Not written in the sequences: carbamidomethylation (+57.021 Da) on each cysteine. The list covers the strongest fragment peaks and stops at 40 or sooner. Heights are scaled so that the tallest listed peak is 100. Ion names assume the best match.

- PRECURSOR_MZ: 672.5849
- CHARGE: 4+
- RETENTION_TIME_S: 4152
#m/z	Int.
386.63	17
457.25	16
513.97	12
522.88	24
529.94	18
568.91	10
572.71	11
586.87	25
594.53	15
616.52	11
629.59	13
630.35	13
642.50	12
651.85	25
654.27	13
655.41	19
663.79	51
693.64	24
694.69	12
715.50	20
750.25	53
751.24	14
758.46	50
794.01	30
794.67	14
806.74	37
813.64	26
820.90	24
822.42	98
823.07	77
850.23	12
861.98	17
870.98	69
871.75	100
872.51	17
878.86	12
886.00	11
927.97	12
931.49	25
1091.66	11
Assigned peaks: b9^2 522.88, b11^2 586.87, y11^2 or y17^3 629.59, b12-H2O^2 642.50, y5-H2O 655.41, y13^2 758.46, y14^2 794.01, y15^2 822.42, y16^2 878.86, b8 931.49
Candidate sequences:
#1 TFEHVTSEIGAEEAEEVGVEHLLR[Label:13C(6)] | 90%
Precursor error: -2.9 ppm; Matched intensity: 29%; Backbone bonds with an ion: 4 of 23; Measured neutral mass: 2686.310 Da; Order not shown by the fragments: T1-E8, E12-R24

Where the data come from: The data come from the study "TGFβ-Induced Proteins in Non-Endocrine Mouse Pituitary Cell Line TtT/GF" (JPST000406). The sample was taken from Mus musculus. The sample: strain: TtT/GF; material: cultured cells; silac mix: vehicle (light) and TGFβ (heavy); fraction: fraction 3. The protein sample was treated with trypsin for digestion. Spectra were acquired on LTQ Orbitrap. MS2 resolution: low (0.5 m/z tolerance).